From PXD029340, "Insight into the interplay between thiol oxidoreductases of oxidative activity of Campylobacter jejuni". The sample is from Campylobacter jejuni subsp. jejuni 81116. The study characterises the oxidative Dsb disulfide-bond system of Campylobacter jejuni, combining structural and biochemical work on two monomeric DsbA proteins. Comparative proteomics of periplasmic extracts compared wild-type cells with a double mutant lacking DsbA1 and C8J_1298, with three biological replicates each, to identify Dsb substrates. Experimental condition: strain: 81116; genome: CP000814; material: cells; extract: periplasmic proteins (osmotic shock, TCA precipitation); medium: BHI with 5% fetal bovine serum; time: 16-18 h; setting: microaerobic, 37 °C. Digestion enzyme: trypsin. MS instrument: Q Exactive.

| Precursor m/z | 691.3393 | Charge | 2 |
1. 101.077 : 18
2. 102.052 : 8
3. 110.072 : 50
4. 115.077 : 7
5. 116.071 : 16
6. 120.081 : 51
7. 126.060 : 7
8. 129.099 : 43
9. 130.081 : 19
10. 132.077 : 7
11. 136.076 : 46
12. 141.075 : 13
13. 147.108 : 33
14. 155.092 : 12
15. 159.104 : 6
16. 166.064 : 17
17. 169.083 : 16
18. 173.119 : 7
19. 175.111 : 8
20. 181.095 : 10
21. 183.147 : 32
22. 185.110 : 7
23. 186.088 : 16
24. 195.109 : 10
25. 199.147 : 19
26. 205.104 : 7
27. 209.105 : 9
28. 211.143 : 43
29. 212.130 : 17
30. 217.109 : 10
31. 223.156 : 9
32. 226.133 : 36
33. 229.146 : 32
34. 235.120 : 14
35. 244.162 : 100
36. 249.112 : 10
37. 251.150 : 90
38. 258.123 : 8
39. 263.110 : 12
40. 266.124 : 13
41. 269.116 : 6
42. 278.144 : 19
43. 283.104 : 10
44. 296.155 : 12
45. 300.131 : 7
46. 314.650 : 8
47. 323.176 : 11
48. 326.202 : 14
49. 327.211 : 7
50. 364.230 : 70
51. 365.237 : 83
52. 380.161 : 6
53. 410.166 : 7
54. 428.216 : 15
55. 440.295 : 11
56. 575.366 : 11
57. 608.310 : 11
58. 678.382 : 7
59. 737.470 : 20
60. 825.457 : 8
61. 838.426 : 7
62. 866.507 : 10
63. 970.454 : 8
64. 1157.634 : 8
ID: ANNQEFSFSIPK
Confidence: good, 90%
Alternatives: none found
Calculated mass: 1380.6674 Da; Precursor error: -2.4 ppm; Matched intensity: 16%; Cleavages seen: 5 of 11; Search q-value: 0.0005
Assignments:
120.081,imm F
186.088,b2
244.162,y2
283.104,b3-NH3
300.131,b3
678.382,y6
825.457,y7